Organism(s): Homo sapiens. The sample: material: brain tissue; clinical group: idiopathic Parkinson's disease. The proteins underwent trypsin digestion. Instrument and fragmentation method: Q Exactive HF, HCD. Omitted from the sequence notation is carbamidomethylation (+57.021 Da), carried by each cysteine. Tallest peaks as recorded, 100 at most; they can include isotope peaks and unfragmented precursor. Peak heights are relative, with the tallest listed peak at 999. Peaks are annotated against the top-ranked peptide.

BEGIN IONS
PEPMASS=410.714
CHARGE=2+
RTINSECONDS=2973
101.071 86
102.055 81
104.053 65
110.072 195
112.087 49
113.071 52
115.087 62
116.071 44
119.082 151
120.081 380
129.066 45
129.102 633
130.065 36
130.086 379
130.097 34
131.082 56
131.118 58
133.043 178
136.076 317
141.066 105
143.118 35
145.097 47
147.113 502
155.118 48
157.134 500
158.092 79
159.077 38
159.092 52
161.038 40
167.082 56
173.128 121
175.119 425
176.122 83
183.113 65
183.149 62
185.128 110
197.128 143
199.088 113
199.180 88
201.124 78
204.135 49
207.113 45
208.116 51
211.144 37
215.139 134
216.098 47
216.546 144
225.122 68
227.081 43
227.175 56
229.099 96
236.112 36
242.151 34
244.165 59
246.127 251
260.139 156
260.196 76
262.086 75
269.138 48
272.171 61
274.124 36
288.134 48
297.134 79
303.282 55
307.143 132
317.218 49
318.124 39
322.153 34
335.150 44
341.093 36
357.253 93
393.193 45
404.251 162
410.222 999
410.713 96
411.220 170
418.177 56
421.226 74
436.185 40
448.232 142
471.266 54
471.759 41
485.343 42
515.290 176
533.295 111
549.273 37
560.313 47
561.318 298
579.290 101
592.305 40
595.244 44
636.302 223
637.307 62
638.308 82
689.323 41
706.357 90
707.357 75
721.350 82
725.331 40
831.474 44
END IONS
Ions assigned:
129.102	y1-H2O
147.113	y1
120.081	imm. F
130.086	y1-NH3
515.290	y5-H2O
404.251	y4
260.139	a3
533.295	y5
141.066	b2
410.713	prec^2
102.055	imm. E
260.196	y2
113.071	a2
317.218	y3
288.134	b3
Suggested sequence: GT(-18.01)FESGLK
Assignment confidence: favoured, 80%
Other possibilities: GTFE(-18.01)SGLK (outside chance, 5%)
Same sequence; the site is what is uncertain.
Protein: Succinate--CoA ligase [ADP-forming] subunit beta, mitochondrial (SUCLA2, Q9P2R7)
Position in protein: 109-116